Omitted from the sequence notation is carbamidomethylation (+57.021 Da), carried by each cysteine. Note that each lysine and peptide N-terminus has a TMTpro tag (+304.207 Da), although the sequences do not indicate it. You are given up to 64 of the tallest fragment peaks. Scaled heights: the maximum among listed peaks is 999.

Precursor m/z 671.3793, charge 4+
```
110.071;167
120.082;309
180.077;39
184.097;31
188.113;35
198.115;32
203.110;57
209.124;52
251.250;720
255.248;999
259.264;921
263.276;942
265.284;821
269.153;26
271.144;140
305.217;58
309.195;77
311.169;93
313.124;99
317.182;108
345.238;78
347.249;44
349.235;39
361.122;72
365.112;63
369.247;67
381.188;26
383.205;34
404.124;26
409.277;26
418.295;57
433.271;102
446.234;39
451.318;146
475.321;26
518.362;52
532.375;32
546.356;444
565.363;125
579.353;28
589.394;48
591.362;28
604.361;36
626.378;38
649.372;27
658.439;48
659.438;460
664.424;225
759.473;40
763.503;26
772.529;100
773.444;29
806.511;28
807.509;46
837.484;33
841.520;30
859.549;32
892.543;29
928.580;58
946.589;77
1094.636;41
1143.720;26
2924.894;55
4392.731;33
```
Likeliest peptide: GAIILSSLLQSCDQEVVNK (confidence 99%)
Molecular formula: C104[13C]14H202N26[15N]4O37S
Monoisotopic mass: 2681.4919 Da
Precursor mass error: -1.4 ppm
Share of listed intensity explained: 22%
Backbone bonds with an ion: 11 of 18
Ions assigned:
```
110.071;167 <?>
120.082;309 <?>
180.077;39 <?>
184.097;31 <?>
188.113;35 <?>
198.115;32 <?>
203.110;57 <?>
209.124;52 <?>
251.250;720 <?>
255.248;999 <?>
259.264;921 <?>
263.276;942 <?>
265.284;821 <?>
269.153;26 <?>
271.144;140 <?>
305.217;58 <?>
309.195;77 <?>
311.169;93 <?>
313.124;99 <?>
317.182;108 <?>
345.238;78 <?>
347.249;44 <?>
349.235;39 <?>
361.122;72 <?>
365.112;63 <?>
369.247;67 <?>
381.188;26 <?>
383.205;34 <?>
404.124;26 <int CDQ>
409.277;26 <?>
418.295;57 <?>
433.271;102 <b_2>
446.234;39 <?>
451.318;146 <y_1>
475.321;26 <?>
518.362;52 <a_3>
532.375;32 <?>
546.356;444 <b_3>
565.363;125 <y_2>
579.353;28 <?>
589.394;48 <?>
591.362;28 <?>
604.361;36 <?>
626.378;38 <?>
649.372;27 <?>
658.439;48 <?>
659.438;460 <b_4>
664.424;225 <y_3>
759.473;40 <?>
763.503;26 <y_4>
772.529;100 <b_5>
773.444;29 <?>
806.511;28 <?>
807.509;46 <?>
837.484;33 <?>
841.520;30 <?>
859.549;32 <b_6>
892.543;29 <y_5>
928.580;58 <b_7-H2O>
946.589;77 <b_7>
1094.636;41 <?>
1143.720;26 <?>
2924.894;55 <?>
4392.731;33 <?>
```

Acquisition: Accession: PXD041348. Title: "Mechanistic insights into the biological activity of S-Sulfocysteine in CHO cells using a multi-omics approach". organism=Cricetulus griseus. The peptides result from digestion with trypsin. Acquisition instrument: timsTOF Pro.